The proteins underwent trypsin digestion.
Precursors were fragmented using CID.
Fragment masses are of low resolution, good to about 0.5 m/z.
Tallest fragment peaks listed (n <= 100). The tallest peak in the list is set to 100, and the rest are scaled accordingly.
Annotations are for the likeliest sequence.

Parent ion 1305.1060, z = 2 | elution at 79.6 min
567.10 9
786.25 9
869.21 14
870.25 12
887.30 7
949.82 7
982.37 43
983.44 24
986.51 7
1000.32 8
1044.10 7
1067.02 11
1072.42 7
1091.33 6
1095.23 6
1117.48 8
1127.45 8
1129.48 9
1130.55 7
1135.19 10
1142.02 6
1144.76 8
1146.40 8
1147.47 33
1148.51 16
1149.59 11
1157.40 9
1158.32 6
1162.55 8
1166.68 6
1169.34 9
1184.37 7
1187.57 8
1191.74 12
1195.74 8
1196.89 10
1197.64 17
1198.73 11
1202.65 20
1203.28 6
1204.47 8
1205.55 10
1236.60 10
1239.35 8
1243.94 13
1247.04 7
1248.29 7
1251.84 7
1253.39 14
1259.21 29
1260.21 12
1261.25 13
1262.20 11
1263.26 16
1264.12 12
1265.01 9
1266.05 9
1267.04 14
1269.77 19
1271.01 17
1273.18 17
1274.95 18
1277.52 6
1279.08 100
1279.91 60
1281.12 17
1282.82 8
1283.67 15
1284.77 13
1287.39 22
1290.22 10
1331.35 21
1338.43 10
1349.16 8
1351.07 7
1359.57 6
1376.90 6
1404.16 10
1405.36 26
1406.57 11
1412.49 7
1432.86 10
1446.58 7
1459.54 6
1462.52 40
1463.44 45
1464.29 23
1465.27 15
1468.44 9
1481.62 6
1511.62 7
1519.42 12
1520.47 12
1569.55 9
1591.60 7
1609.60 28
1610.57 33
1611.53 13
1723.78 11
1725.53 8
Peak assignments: no assignments
Likeliest peptide: no peptide assigned
Observed mass: 2608.197 Da